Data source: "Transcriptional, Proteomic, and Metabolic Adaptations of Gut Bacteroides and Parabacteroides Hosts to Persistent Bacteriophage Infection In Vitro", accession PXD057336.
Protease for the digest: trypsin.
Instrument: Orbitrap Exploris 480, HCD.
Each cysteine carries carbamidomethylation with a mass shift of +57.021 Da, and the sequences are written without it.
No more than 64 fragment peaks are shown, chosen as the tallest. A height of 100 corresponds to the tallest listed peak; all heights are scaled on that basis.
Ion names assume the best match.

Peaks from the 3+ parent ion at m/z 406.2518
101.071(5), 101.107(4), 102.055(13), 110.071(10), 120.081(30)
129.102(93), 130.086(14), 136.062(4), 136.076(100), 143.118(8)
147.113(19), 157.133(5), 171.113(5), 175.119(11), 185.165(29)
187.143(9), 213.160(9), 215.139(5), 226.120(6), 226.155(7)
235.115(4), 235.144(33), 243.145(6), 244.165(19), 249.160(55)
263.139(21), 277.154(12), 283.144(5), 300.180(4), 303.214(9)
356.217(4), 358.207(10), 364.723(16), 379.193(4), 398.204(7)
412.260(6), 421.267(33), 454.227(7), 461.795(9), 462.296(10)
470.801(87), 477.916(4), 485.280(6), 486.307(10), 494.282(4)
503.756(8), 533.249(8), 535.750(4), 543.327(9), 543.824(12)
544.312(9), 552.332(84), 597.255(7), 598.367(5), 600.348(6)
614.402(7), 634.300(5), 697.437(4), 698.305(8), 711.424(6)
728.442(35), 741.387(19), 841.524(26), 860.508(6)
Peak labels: 136.08: Imm-Y | 129.10: y1-H2O | 470.80: y8^2 | 552.33: y9^2 | 249.16: a2 | 728.44: y6 | 235.14: y4-NH3^2 | 421.27: y7^2 | 185.17: int. VI-CO | 841.52: y7 | 263.14: int. YV | 147.11: y1 | 244.17: y2 | 364.72: y6^2 | 130.09: y1-NH3 | 277.15: b2 | 543.82: y9-NH3^2 | 358.21: y3 | 486.31: y4 | 213.16: int. VI | 614.40: y5 | 226.16: y2-H2O | 243.15: int. NK | 485.28: int. NKKN | 101.11: Imm-K
Rank 1: LYVINKKNPK
Match probability: 99%
Calculated mass: 1215.7339 Da | Mass error: -0.3 ppm | Neutral mass: 1215.734 Da